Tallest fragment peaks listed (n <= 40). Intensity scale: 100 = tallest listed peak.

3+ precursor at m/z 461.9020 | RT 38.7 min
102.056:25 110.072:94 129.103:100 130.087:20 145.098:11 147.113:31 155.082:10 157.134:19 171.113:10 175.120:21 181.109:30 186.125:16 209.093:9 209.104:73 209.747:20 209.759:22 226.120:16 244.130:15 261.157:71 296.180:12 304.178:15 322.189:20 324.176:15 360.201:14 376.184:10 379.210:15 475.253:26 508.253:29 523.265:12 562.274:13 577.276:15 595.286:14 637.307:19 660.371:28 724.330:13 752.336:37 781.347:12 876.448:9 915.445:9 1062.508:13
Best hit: HAIGESEGKVDNK (99%)
Modifications: none
Chemical formula: C57H94N18O22
Mass error: +3.7 ppm
Bonds covered: 11 of 12
From protein: Mitochondrial proton/calcium exchanger protein (Letm1, P91927)
Observed mass: 1382.684 Da
Order not shown by the fragments: H1-A2
Fragment assignments: 102.056 (imm(E)), 110.072 (imm(H)), 129.103 (y1-18), 130.087 (y1-17), 147.113 (y1), 171.113 (internal-IG), 181.109 (a2), 186.125 (internal-GK), 209.104 (b2), 244.130 (y2-17), 261.157 (y2), 304.178 (b3-18), 322.189 (b3), 376.184 (y3), 379.210 (b4), 475.253 (y4), 508.253 (b5), 562.274 (b11(2+)), 577.276 (b6-18), 595.286 (b6), 660.371 (y6), 724.330 (b7), 781.347 (b8), 876.448 (y8), 1062.508 (y10)

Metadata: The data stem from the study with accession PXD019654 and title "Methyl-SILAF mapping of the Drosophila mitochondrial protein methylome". organism=Drosophila melanogaster. Digestion protease: trypsin. Fragmentation by HCD.